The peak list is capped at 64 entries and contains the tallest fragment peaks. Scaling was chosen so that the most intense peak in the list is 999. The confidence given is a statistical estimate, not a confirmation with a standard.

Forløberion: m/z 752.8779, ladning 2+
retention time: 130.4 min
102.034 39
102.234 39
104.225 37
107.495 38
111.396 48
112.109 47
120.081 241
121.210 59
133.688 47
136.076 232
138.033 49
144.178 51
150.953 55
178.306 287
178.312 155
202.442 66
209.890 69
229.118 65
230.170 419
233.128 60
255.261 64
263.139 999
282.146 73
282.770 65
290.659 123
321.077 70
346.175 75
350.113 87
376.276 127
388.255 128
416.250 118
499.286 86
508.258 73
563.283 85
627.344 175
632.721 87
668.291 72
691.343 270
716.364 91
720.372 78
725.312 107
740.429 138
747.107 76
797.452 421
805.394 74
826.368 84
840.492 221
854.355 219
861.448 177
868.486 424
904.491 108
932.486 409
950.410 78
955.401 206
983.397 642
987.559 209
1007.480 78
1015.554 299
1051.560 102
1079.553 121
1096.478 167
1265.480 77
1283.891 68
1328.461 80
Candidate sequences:
  [TMT6plex]-WM[Oxidation]QLGAFYPF	0.99
Formula: C72[13C]4H102N13[15N]O16S
Calculated mass: 1503.7423 Da
Share of listed intensity explained: 51%
Observed mass: 1503.741 Da
Residues whose order the peaks leave open: L4-G5, P9-F10
Peak annotations:
263.139 y2
868.486 b6-CH4SO
797.452 b5-CH4SO
230.170 cleaved tag
932.486 b6
1015.554 b7-CH4SO
691.343 b3
120.081 F immonium
136.076 Y immonium
861.448 b5
627.344 b3-CH4SO
740.429 b4-CH4SO
388.255 a1
1079.553 b7
416.250 b1
904.491 a6
1051.560 a7
499.286 b2-CH4SO
563.283 b2

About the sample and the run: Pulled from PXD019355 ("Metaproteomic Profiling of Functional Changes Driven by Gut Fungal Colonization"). Sample origin: Mus musculus. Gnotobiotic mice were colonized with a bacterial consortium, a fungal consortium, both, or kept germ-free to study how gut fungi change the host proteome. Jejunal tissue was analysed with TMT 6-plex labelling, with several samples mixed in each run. The sample: material: jejunal tissue. Enzyme: trypsin. MS2 spectra: HCD, acquired on Orbitrap Fusion Lumos.